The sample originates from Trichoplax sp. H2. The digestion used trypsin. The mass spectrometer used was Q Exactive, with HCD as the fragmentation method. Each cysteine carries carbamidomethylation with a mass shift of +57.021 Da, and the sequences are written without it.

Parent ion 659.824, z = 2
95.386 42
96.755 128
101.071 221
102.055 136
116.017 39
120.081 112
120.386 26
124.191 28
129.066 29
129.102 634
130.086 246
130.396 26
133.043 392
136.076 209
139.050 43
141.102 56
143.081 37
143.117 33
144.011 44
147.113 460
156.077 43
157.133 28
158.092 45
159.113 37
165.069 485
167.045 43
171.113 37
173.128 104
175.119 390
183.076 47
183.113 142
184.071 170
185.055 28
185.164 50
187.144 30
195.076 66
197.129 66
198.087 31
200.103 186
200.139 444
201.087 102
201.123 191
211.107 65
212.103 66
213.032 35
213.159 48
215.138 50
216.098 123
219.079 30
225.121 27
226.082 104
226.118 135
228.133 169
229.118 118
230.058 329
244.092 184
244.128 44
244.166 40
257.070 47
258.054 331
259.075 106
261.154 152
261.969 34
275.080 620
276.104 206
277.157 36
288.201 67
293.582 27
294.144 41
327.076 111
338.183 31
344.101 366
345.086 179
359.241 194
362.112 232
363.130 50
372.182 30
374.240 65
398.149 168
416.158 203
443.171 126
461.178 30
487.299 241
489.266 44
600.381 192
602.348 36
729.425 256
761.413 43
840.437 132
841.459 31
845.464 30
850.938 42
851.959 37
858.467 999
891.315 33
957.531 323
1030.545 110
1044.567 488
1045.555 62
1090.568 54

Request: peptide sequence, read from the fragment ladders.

From precursor m/z 659.824 and charge 2+, the neutral mass comes to 1317.633 Da.

Starting from water plus a proton (19.018), the y series reads from the C-terminus:
y1 175.119: +156.101 = R
y2 288.201: +113.082 = L/I
y3 359.241: +71.040 = A
y4 487.299: +128.058 = Q
y5 600.381: +113.082 = L/I
y6 729.425: +129.044 = E
y7 858.467: +129.042 = E
y8 957.531: +99.064 = V
y9 1044.567: +87.036 = S
Step from the final y ion to the whole peptide (MH+): 274.07 = tentatively C(+57.02) + N, order unknown

b ladder (N-terminus first), start = proton (1.007):
b2 275.080: +274.073 = tentatively C(+57.02) + N, order unknown
b3 362.112: +87.032 = S
b4 461.178: +99.066 = V

Together the steps give [274.073 Da]SVEELQALR, with each open stretch written as its mass. I and L are not distinguished.

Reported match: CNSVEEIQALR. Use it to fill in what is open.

C(cam)N accounts for the 274.073 gap (calc. 274.074).
Whole peptide: calculated 1317.635 Da, measured 1317.633.

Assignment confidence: 99%
Assignments:
- imm(Q), 101.07
- imm(E), 102.06
- a1, 133.04
- y1-NH3, 158.09
- y1, 175.12
- b2-H2O, 257.07
- b2-NH3, 258.05
- b2, 275.08
- y2, 288.20
- b3-H2O, 344.10
- b3-NH3, 345.09
- y3, 359.24
- b3, 362.11
- b4-H2O, 443.17
- b4, 461.18
- y4, 487.30
- y5, 600.38
- y6, 729.43
- y7, 858.47
- y8, 957.53
- y9, 1044.57